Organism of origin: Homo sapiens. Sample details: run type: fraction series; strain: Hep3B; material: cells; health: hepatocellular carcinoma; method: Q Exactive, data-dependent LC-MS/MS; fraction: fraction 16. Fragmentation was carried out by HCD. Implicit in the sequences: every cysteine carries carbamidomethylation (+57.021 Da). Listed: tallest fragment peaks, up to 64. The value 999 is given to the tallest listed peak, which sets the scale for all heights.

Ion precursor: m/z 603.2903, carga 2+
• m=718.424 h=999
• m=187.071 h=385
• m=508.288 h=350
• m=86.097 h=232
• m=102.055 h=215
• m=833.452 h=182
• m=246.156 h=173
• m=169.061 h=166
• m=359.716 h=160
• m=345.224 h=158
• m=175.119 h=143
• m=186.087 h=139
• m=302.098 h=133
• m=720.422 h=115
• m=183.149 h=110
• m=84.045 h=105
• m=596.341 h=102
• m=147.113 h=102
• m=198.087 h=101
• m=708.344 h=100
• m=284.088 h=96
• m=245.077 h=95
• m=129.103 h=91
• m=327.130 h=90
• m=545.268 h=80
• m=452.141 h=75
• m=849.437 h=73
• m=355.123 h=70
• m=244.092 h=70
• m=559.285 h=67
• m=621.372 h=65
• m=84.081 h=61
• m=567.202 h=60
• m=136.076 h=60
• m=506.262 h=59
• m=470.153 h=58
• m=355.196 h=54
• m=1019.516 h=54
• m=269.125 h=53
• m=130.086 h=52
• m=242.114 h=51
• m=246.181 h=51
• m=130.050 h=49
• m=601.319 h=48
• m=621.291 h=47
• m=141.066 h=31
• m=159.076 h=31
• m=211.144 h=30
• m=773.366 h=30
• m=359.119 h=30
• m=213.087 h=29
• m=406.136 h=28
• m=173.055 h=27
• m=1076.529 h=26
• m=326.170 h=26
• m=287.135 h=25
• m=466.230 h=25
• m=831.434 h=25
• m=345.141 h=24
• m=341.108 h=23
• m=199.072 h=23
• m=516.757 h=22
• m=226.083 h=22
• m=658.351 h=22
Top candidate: EGGEDPLYVAR (confidence 0.90)
Modifications: none; Theoretical neutral mass: 1204.5724 Da; Precursor mass error: -5.3 ppm; Share of listed intensity explained: 69%; Taxon: Homo sapiens; Measured neutral mass: 1204.566 Da
Peak identities: immonium E-H2O at 84.045 | immonium L/I at 86.097 | a1 at 102.055 | immonium Y at 136.076 | a2 at 159.076 | b2-H2O at 169.061 | y1 at 175.119 | int PL-CO at 183.149 | b2 at 187.071 | int PL at 211.144 | int DP at 213.087 | b3-H2O at 226.083 | b3 at 244.092 | int ED at 245.077 | y2 at 246.156 | int GED-H2O at 284.088 | int GED at 302.098 | int DPL at 326.170 | y3 at 345.224 | b4-H2O at 355.123 | int GGED at 359.119 | y6^2+ at 359.716 | b5-H2O at 470.153 | y4 at 508.288 | b6-H2O at 567.202 | y5 at 621.372 | y6 at 718.424 | y7 at 833.452 | y9 at 1019.516 | y10 at 1076.529